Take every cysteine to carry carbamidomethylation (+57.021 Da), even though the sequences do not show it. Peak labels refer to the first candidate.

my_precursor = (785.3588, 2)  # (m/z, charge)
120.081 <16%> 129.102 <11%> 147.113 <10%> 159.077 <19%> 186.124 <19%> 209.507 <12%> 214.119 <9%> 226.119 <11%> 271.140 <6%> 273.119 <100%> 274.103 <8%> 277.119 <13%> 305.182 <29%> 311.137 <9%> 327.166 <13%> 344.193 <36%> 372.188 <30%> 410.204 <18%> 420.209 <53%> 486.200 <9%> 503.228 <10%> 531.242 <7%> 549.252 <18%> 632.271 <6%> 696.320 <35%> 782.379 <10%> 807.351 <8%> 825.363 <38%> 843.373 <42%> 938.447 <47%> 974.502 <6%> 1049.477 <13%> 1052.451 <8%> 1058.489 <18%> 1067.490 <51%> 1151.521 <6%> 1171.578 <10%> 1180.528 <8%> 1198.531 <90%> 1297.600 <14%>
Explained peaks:
273.119,b3
1198.531,y10
420.209,y4
1067.490,y9
938.447,y8
825.363,y7
344.193,a4
696.320,y6
372.188,b4
305.182,y3
159.077,b2
186.124,internal NV-CO
549.252,y5
120.081,immonium F
1297.600,y11
277.119,internal EF
1049.477,y9-H2O
129.102,y1-H2O
503.228,b5
147.113,y1
214.119,internal NV
486.200,b5-NH3
807.351,y7-H2O
1180.528,y10-H2O
274.103,internal N(+0.98)GT
531.242,y5-H2O
271.140,internal GNV
632.271,b6
ID: TGNVMELEFEN(+0.98)GTK [99%]
Calculated mass: 1568.7028 Da; Precursor mass error: +0.1 ppm; Protein's organism: Cupriavidus necator

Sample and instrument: Sample origin: Cupriavidus necator H16. Sample details: strain: H16 (DSM 428); genome: GCA_000009285.2; material: whole cells; setting: chemostat steady state; medium: minimal medium, ammonium limitation (fructose carbon source); dilution rate: 0.25 per hour. Digestion: trypsin. Spectra were recorded on Q Exactive HF using HCD fragmentation.